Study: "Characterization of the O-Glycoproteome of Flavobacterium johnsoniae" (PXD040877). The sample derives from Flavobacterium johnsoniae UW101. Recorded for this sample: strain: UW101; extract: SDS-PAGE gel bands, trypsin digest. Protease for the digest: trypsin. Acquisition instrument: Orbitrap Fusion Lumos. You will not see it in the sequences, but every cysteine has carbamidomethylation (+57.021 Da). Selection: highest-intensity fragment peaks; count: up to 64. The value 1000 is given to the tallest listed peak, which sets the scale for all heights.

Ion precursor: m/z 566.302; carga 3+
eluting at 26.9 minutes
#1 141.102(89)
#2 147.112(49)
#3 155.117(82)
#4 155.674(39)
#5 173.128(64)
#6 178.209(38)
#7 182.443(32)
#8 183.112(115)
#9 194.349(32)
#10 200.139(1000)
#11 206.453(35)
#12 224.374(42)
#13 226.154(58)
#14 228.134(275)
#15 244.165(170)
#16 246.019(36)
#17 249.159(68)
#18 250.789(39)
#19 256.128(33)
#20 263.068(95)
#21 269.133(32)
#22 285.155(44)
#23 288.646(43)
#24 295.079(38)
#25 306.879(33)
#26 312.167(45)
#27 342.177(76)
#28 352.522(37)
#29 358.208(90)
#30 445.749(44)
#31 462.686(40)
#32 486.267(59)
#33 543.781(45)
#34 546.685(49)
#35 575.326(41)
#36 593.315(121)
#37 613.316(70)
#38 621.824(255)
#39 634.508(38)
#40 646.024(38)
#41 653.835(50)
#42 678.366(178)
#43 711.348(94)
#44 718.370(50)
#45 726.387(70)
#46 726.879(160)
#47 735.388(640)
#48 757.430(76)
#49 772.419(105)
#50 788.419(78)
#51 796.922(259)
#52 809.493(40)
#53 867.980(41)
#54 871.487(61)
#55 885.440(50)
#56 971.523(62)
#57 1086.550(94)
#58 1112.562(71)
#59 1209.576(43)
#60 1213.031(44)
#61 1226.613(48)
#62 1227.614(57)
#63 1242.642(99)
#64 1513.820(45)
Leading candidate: NINLGVDVDRKDNPK - 0.99
PTMs: none
Monoisotopic mass: 1695.8904 Da
Species: Flavobacterium johnsoniae
Residues whose order the peaks leave open: N1-I2, V8-D9, R10-D12
Assignments:
200.14,a2
735.39,y13^2
228.13,b2
621.82,y11^2
678.37,y12^2
244.17,y2
726.88,y13-NH3^2
593.32,y10^2
1242.64,y11
1086.55,y9
358.21,y3
757.43,y6
342.18,b3
613.32,y11-NH3^2
971.52,y8
486.27,y8^2
226.15,y2-H2O
718.37,b13-H2O^2
147.11,y1
543.78,y9^2
285.16,int NLG